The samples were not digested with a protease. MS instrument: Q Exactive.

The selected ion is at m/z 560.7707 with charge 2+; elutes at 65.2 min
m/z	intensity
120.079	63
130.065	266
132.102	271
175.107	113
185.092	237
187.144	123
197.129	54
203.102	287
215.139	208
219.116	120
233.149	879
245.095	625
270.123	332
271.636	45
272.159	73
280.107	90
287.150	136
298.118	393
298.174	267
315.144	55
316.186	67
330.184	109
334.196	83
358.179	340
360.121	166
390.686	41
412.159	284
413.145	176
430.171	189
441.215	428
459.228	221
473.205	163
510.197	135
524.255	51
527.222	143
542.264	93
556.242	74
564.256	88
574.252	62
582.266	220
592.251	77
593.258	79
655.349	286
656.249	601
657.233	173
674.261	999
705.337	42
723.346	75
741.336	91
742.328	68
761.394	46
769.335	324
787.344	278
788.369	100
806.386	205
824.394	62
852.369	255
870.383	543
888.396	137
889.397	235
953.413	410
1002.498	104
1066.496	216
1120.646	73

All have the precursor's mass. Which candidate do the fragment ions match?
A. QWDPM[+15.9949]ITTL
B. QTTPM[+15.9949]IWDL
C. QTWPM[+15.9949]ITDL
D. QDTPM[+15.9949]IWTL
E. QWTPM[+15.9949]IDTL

Candidate A. Ion types: b and y; matched: 9 for A, 1 for B, 2 for C, 3 for D and 6 for E.

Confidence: almost certain, 99%
Explained peaks: {"y(1)": 132.102, "TT-28 internal": 175.107, "TT-18 internal": 185.092, "TT internal": 203.102, "y(2)-18": 215.139, "y(2)": 233.149, "PM[+15.9949] internal": 245.095, "a(2)": 287.150, "b(2)-17": 298.118, "b(2)": 315.144, "y(3)-18": 316.186, "y(3)": 334.196, "PM[+15.9949]I internal": 358.179, "DPM[+15.9949] internal": 360.121, "b(3)-18": 412.159, "b(3)-17": 413.145, "b(3)": 430.171, "PM[+15.9949]IT internal": 459.228, "DPM[+15.9949]I internal": 473.205, "b(4)-17": 510.197, "b(4)": 527.222, "b(5)-18": 656.249, "b(5)-17": 657.233, "b(5)": 674.261, "b(6)-64": 723.346, "b(6)-18": 769.335, "b(6)": 787.344, "b(7)-64": 824.394, "b(7)-18": 870.383, "b(7)": 888.396}